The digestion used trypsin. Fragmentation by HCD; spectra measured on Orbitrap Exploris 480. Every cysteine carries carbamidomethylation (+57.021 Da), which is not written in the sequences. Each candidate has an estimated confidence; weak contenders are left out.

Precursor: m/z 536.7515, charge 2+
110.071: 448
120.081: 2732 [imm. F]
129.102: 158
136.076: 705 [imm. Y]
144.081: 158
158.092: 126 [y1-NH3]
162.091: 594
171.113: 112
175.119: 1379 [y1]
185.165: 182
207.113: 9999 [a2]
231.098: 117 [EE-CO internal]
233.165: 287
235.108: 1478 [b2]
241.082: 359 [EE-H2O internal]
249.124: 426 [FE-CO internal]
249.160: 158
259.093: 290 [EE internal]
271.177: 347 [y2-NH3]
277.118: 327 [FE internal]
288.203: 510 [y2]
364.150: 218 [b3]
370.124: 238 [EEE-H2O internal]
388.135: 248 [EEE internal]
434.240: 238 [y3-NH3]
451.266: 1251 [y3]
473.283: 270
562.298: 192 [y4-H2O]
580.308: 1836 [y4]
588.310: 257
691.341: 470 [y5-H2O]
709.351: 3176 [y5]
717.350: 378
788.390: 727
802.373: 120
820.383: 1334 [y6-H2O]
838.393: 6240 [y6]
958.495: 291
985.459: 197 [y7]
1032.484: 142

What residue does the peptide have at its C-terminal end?
R = arginine.

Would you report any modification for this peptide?
No, nothing to report.

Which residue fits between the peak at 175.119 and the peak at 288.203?
The match is leucine or isoleucine (L/I): gap 113.084, residue mass 113.084.

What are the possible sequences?
#1 SFEEEYLR - 99%